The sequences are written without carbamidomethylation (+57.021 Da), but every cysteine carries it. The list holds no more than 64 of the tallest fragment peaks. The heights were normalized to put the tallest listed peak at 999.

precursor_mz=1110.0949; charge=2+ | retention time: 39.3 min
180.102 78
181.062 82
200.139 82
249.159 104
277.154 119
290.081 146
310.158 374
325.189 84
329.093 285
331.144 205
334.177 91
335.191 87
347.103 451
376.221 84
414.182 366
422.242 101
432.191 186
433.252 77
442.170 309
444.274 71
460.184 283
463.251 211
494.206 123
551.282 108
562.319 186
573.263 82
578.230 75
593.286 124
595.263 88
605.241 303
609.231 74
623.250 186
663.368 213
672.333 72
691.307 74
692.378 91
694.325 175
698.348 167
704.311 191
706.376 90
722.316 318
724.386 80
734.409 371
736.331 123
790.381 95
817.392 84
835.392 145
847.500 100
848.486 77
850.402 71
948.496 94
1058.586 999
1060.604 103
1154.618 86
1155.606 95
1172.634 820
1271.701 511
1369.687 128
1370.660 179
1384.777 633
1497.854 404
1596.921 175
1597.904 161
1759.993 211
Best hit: ECGIYVILVNPNIATVQTSK
ID confidence: 0.99
Mods: only the fixed ones
Elemental formula: C98H163N25O31S
Calculated mass: 2218.1668 Da
Precursor mass error: +3.8 ppm
Explained intensity: 73%
Bonds covered: 15 of 19
Precursor neutral mass: 2218.175 Da
Order taken from the database: E1-C2, P11-N12, T18-K20
Assignments:
| m/z | ion |
|---|---|
| 1058.586 | y10 |
| 1172.634 | y11 |
| 1384.777 | y13 |
| 1271.701 | y12 |
| 347.103 | b3 |
| 1497.854 | y14 |
| 734.409 | y7 |
| 722.316 | b6 |
| 442.170 | b4-H2O |
| 605.241 | b5-H2O |
| 329.093 | b3-H2O |
| 460.184 | b4 |
| 663.368 | y6 |
| 463.251 | y4 |
| 1759.993 | y16 |
| 331.144 | int. CGI |
| 704.311 | b6-H2O |
| 432.191 | a4 |
| 562.319 | y5 |
| 623.250 | b5 |
| 1596.921 | y15 |
| 694.325 | a6 |
| 290.081 | b2 |
| 835.392 | b7 |
| 494.206 | int. CGIY |
| 277.154 | int. IY |
| 249.159 | int. IY-CO |
| 847.500 | y8 |
| 1155.606 | y11-NH3 |
| 948.496 | b8 |
| 334.177 | int. GIY |
| 335.191 | y3 |
| 1154.618 | y11-H2O |
| 325.189 | int. PNI |
| 376.221 | int. IYV |
| 817.392 | b7-H2O |

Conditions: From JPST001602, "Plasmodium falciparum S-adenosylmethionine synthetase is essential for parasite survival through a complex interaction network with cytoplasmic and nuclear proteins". The sample: organism: Plasmodium falciparum; strain: NF54; extract: streptavidin pull-down of biotinylated proteins; method: nanoLC-MS/MS Orbitrap Exploris 480 DDA positive mode. The peptides result from digestion with trypsin. Tandem mass spectra were obtained by HCD.